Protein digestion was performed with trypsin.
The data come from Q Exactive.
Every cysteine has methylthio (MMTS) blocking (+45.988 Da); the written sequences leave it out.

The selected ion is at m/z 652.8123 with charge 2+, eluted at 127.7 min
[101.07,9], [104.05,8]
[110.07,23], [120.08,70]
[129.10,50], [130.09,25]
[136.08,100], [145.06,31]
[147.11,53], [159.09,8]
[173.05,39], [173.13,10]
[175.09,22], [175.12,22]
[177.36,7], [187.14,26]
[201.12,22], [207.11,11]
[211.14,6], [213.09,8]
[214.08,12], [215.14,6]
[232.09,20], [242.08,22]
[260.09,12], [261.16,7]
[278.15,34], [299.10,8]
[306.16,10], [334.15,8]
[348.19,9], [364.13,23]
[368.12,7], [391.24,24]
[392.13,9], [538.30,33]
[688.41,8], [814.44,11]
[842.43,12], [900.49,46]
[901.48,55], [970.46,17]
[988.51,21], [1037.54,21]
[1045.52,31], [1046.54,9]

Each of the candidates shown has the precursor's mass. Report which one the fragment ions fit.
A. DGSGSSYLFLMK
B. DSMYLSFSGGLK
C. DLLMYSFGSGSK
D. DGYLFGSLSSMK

DGSGSSYLFLMK, listed as A. Ion types: b and y; matched: 9 for A, 2 for B, 1 for C and 3 for D.

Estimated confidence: 0.99
Peak identities: 147.11 (y(1)); 278.15 (y(2)); 391.24 (y(3)); 538.30 (y(4)); 814.44 (y(6)); 901.48 (y(7)); 988.51 (y(8)); 173.05 (b(2)); 260.09 (b(3)); 129.10 (y(1)-H2O); 130.09 (y(1)-NH3); 242.08 (b(3)-H2O); 299.10 (b(4)-H2O); 145.06 (a(2)); 232.09 (a(3)); 261.16 (int(LF)); 104.05 (imm. M); 120.08 (imm. F); 136.08 (imm. Y)